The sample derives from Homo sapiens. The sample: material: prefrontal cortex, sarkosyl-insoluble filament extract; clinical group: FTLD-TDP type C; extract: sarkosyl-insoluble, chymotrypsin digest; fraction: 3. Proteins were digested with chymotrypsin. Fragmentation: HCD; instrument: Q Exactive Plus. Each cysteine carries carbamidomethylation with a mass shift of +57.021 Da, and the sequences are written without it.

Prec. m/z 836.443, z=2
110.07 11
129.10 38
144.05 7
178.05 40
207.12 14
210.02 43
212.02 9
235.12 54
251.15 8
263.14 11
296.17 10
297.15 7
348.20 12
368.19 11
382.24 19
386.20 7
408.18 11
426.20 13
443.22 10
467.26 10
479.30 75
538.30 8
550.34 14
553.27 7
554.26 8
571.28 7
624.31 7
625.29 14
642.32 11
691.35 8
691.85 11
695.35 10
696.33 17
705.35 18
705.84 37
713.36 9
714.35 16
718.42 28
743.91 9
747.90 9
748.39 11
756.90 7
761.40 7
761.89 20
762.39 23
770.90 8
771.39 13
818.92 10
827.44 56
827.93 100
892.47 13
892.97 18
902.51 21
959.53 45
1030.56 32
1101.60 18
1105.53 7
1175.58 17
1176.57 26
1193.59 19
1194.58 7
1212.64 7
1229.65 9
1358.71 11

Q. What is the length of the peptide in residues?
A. 17 residues.

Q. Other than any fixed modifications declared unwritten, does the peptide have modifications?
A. No, nothing to report.

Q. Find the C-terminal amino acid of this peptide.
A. Leucine or isoleucine, symbol L/I.

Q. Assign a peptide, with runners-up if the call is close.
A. QGKEQAAGPSPAAPHLL (confidence 0.99)

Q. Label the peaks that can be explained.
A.
mz,ion
110.07,immonium H
207.12,PH-CO internal
235.12,PH internal
251.15,HL internal
296.17,b3-H2O
297.15,b3-NH3
348.20,PHL internal
368.19,KEQ-H2O internal
382.24,y3
386.20,KEQ internal
426.20,b4-NH3
443.22,b4
479.30,y4
550.34,y5
553.27,b5-H2O
554.26,b5-NH3
571.28,b5
624.31,b6-H2O
625.29,b6-NH3
642.32,b6
695.35,b7-H2O
696.33,b7-NH3
705.35,b15-H2O^2
705.84,b15-NH3^2
713.36,b7
714.35,b15^2
718.42,y7
743.91,y15^2
761.89,b16-H2O^2
762.39,b16-NH3^2
770.90,b16^2
827.44,parent-H2O^2
827.93,parent-NH3^2
902.51,y9
959.53,y10
1030.56,y11
1101.60,y12
1105.53,b12-NH3
1175.58,b13-H2O
1176.57,b13-NH3
1193.59,b13
1212.64,y13-NH3
1229.65,y13
1358.71,y14

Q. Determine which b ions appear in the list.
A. b4, b5, b6, b7, b13, b15 and b16.

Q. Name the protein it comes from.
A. F-box only protein 41 (FBXO41, Q8TF61), residues 90 to 106.